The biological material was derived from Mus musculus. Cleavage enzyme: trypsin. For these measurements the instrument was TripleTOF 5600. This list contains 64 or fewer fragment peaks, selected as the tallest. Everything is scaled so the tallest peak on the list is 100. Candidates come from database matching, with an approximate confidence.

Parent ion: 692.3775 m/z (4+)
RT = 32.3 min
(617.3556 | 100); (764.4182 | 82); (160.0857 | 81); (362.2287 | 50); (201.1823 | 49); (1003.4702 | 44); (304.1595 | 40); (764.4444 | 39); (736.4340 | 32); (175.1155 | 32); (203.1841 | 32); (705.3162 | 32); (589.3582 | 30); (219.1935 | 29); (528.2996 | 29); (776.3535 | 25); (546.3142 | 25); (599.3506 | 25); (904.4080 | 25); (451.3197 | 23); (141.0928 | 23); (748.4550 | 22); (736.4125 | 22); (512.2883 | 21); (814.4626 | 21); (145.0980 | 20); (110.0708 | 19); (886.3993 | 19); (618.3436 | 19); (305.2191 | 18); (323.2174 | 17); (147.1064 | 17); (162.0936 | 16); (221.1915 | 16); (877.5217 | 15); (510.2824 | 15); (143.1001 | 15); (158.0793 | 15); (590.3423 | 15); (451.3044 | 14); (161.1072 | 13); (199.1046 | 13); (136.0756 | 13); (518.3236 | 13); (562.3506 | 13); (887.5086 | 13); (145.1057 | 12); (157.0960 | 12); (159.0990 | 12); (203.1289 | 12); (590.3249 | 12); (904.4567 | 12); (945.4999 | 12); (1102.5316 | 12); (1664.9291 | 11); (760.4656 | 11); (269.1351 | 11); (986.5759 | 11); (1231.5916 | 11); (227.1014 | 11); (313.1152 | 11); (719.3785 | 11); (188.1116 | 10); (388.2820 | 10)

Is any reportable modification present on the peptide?
Yes, as follows: an iTRAQ 8-plex tag on the N-terminus and an iTRAQ 8-plex tag on K9.

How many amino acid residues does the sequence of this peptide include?
Residue count: 20.

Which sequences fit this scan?
(itraq8)-GPSAFIPEK(itraq8)EVVQANTADER
Match confidence: 0.99

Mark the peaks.
y1: 175.1155
y2: 304.1595
y6: 705.3162
y7: 776.3535
y8: 904.4080
y9: 1003.4702
y10: 1102.5316
y11: 1231.5916
y14++: 945.4999
b1: 362.2287
b3: 546.3142
b4: 617.3556
b5: 764.4182
b6: 877.5217
b10: 1664.9291
y8-H2O: 886.3993
b3-H2O: 528.2996
b4-H2O: 599.3506
a3: 518.3236
a4: 589.3582
internal PE-CO: 199.1046
internal PE: 227.1014
internal EK(itraq8): 562.3506
internal PEK(itraq8)EV: 887.5086
internal PEK(itraq8)EVV: 986.5759

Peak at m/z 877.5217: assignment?
The identity of the m/z 877.5217 peak is b6: the first 6 residues (GPSAFI), charge 1+.

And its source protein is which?
Sestrin-3 (Sesn3, Q9CYP7), residues 39 to 58.

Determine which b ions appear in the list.
b1, b3, b4, b5, b6 and b10.